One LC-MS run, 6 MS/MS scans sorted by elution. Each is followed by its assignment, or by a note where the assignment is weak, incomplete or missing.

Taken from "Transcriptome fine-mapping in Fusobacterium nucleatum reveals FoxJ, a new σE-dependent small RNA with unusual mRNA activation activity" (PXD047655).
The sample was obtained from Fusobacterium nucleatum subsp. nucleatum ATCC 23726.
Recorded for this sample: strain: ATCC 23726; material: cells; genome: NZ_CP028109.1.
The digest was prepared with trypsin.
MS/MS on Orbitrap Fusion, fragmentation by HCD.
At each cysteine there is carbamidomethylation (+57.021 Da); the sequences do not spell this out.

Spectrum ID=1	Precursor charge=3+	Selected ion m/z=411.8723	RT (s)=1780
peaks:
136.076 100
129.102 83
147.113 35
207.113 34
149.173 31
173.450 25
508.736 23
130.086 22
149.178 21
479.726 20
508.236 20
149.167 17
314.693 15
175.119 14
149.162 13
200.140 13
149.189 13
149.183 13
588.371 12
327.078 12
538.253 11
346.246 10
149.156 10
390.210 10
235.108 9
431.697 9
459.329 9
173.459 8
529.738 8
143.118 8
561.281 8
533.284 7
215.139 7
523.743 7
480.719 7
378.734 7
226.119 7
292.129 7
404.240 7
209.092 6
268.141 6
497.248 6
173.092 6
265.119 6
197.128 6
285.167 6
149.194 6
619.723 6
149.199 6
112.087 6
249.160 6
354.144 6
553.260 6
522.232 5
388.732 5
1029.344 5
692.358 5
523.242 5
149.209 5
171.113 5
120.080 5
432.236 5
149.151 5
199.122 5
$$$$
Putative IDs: none found

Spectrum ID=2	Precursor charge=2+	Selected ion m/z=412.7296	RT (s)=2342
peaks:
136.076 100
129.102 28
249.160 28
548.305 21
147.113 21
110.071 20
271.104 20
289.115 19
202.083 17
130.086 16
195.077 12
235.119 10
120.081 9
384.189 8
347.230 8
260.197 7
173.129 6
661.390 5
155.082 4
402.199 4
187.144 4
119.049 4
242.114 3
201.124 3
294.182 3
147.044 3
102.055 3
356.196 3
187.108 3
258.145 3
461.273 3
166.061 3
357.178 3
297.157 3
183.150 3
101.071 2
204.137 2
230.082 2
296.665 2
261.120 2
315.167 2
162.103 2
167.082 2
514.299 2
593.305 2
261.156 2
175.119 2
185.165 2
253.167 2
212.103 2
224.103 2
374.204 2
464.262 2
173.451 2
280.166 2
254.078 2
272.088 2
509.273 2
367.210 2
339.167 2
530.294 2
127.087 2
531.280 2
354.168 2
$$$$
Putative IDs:
1. YISNSIK - very likely, 95%
Matched peaks:
m/z 136.076: imm(Y)
m/z 129.102: y1-H2O
m/z 249.160: a2
m/z 548.305: y5
m/z 147.113: y1
m/z 271.104: internal SNS-H2O
m/z 289.115: internal SNS
m/z 202.083: internal SN
m/z 130.086: y1-NH3
m/z 347.230: y3
m/z 260.197: y2
m/z 173.129: internal IS-CO
m/z 661.390: y6
m/z 402.199: internal ISNS
m/z 201.124: internal IS
m/z 461.273: y4
m/z 297.157: internal ISN-H2O
m/z 315.167: internal ISN
m/z 530.294: y5-H2O
m/z 531.280: y5-NH3

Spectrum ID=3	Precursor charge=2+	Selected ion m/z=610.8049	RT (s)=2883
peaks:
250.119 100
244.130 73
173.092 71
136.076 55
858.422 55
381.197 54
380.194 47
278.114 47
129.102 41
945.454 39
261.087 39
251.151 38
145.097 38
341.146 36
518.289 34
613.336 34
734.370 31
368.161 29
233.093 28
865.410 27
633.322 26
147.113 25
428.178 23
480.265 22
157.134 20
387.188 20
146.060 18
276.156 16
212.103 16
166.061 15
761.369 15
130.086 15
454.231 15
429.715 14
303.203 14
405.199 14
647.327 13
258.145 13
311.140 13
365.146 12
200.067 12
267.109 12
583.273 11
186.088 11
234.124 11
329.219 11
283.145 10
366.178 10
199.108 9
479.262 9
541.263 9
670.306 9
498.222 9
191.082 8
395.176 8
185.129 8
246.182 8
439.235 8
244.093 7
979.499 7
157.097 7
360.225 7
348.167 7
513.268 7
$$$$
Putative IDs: none found
Some peaks fit a peptide that may have been co-isolated: NYSPNEIEEK/2 at m/z 611.78, with y1 147.113, y2 276.156, b2 278.114, b3 365.146, y3 405.199, y5 647.327, y6 761.369, y7 858.422, y8 945.454

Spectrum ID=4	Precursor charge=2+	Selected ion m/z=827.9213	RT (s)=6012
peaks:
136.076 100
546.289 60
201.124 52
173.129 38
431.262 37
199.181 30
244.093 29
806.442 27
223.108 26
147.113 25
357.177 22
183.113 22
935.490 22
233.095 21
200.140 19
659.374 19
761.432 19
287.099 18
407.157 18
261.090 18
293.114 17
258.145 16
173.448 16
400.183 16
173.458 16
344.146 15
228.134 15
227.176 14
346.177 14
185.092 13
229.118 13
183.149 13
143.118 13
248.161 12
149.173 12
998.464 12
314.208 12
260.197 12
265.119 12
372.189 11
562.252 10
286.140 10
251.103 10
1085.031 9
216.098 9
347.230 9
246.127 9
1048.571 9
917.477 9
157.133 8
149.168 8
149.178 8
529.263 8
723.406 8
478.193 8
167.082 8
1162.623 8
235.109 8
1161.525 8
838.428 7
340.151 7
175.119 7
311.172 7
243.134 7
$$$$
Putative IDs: unknown

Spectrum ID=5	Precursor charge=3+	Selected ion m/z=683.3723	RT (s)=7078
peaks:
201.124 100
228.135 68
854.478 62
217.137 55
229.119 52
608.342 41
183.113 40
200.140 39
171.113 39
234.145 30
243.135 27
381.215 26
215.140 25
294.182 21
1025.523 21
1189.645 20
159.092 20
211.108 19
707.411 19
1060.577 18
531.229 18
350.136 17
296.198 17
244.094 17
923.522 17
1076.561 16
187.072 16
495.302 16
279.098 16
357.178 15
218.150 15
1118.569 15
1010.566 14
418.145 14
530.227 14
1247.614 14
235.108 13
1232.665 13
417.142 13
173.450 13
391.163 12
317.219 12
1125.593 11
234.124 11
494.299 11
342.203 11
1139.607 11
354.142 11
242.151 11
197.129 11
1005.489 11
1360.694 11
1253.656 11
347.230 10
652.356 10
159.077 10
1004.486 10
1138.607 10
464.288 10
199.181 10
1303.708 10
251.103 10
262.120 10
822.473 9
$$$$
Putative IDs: unassigned

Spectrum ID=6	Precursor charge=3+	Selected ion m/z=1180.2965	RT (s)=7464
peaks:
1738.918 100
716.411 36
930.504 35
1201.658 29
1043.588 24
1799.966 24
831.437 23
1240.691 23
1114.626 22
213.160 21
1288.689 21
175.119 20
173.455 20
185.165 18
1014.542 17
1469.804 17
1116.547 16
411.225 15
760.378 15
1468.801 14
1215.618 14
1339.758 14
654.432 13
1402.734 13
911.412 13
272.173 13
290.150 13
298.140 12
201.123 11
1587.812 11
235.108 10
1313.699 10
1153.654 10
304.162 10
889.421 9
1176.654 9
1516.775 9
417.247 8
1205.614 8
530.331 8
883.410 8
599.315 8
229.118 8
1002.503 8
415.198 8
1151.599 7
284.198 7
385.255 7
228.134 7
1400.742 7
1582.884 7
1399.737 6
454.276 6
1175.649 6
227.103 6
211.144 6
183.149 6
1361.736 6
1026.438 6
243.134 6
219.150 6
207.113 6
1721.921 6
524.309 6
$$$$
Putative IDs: not identified